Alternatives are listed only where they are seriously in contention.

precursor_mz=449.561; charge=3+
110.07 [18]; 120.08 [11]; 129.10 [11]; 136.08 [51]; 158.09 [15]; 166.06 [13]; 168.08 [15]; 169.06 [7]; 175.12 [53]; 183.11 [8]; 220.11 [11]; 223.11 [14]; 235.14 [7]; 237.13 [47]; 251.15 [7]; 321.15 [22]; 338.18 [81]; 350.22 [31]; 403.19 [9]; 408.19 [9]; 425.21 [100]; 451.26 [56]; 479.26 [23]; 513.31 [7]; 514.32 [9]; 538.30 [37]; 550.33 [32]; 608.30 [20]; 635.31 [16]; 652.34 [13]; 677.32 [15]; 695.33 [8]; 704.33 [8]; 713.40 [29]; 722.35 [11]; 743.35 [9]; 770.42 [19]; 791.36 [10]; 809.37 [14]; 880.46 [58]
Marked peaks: Imm-H (110.07), Imm-Y (136.08), y1-NH3 (158.09), y1 (175.12), b2 (237.13), internal HL (251.15), y2-NH3 (321.15), y2 (338.18), b3 (350.22), y3-NH3 (408.19), y3 (425.21), b4 (479.26), y4 (538.30), b5 (608.30), y5-NH3 (635.31), y5 (652.34), b6-H2O (677.32), b6 (695.33), y6-NH3 (722.35), b7-H2O (791.36), b7 (809.37)
Possible identities:
#1 VHLEESNLSYR, 99%
Intensity explained: 64%
Cleavages seen: 9 of 10
Order taken from the database: V1-H2
Apparently also in the isolation window: QGYVIYR, 2+, precursor 449.74. Ions: y3 (451.26), y4 (550.33), y5 (713.40), y6 (770.42)

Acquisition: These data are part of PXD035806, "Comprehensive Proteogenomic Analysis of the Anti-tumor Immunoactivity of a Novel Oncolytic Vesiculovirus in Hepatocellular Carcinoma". Species sampled: Mus musculus. FFPE tissue deparaffinized with xylene, lysed in SDS, FASP digestion with trypsin; C18 nanoLC 60 min gradient; Orbitrap Exploris 480, DDA, HCD. The sample: extract: FFPE tissue, SDS lysis, FASP trypsin digestion. The digestion used trypsin. Instrument = Orbitrap Exploris 480.